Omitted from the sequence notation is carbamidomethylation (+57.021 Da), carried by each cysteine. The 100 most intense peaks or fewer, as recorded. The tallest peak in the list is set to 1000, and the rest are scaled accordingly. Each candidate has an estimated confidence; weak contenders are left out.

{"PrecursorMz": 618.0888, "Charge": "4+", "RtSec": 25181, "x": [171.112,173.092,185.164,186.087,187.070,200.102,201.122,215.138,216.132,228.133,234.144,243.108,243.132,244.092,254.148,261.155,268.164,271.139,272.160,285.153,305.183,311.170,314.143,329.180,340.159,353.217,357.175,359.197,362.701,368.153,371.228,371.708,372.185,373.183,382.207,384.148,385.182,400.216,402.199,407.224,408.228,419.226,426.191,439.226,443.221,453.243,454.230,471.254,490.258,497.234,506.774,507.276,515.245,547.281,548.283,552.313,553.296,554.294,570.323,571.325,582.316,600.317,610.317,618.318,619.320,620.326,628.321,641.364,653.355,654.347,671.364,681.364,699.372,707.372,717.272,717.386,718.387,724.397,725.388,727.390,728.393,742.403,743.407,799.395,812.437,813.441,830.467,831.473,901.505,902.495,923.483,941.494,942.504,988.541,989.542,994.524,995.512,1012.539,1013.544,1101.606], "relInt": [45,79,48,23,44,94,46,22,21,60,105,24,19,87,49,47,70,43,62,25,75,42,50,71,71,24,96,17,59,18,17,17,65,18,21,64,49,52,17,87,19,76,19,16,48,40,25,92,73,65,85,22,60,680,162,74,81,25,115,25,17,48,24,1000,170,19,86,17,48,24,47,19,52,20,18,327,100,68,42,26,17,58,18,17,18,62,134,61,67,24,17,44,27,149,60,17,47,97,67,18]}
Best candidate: ATLNAVTAAQAIGGEISALVAGANASK
How sure: 0.99
Next best: none
Chemical formula: C105H181N31O37
Peaks accounted for: 171.11 is internal AV | 173.09 is b2 | 186.09 is internal NA | 187.07 is internal GE | 200.10 is internal AQ | 201.12 is internal VT | 215.14 is internal TL | 216.13 is y2-H2O | 228.13 is internal LN | 234.14 is y2 | 243.11 is internal GAN | 243.13 is internal EI | 244.09 is internal GGE | 254.15 is internal AVT-H2O | 268.16 is b3-H2O | 271.14 is internal AAQ | 272.16 is internal AVT | 285.15 is internal NAV | 305.18 is y3 | 311.17 is internal TLN-H2O | 314.14 is internal AGAN | 329.18 is internal TLN | 357.18 is internal IGGE | 359.20 is y8 2+ | 371.23 is internal SALV | 372.19 is internal TAAQ | 382.21 is b4-H2O | 400.22 is b4 | 402.20 is y4-NH3 | 407.22 is y9-NH3 2+ | 419.23 is y4 | 453.24 is b5-H2O | 454.23 is b5-NH3 | 471.25 is b5 | 490.26 is y5 | 547.28 is y6 | 548.28 is y6 13C | 552.31 is b6-H2O | 553.30 is b6-NH3 | 554.29 is b6-NH3 13C | 570.32 is b6 | 571.33 is b6 13C | 600.32 is y7-H2O | 653.36 is b7-H2O | 654.35 is b7-NH3 | 671.36 is b7 | 699.37 is y8-H2O | 717.39 is y8 | 718.39 is y8 13C | 724.40 is b8-H2O | 725.39 is b8-NH3 | 742.40 is b8 | 743.41 is b8 13C | 813.44 is b9 | 830.47 is y9 | 831.47 is y9 13C | 901.51 is y10 | 923.48 is b10-H2O | 941.49 is b10 | 942.50 is b10 13C | 988.54 is y11 | 989.54 is y11 13C | 994.52 is b11-H2O | 995.51 is b11-NH3 | 1012.54 is b11 | 1013.54 is b11 13C | 1101.61 is y12

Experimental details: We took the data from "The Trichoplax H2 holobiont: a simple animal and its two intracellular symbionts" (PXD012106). The sample was obtained from Trichoplax sp. H2. Recorded for this sample: material: whole animals. Proteins were proteolysed with trypsin. The instrument was Q Exactive, and the fragmentation method was HCD.